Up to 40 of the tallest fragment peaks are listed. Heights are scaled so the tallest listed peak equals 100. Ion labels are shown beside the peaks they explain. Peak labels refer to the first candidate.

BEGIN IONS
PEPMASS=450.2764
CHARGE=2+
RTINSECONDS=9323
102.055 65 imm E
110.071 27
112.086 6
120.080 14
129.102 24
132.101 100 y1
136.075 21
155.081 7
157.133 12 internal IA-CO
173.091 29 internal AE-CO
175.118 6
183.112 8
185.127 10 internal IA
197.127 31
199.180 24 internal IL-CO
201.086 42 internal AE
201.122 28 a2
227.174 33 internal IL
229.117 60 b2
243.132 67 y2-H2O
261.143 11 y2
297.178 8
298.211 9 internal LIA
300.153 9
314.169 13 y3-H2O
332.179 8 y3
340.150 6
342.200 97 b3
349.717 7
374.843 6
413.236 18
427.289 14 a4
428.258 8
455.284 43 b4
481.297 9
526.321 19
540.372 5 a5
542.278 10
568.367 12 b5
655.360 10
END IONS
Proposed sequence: LDILIAEL (confidence 0.99)
Monoisotopic mass: 898.5375 Da
Precursor error: +0.8 ppm
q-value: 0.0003
Protein: Proteasome subunit alpha type (bma-pas-5, A0A0K0IYH9)
Residues: 241-248
Protein's organism: Brugia malayi
Observed mass: 898.538 Da
Residues the ladder does not order: L1-D2

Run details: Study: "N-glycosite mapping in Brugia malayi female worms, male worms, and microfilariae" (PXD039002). organism=Brugia malayi. The digest was prepared with trypsin. The instrument used was Q Exactive.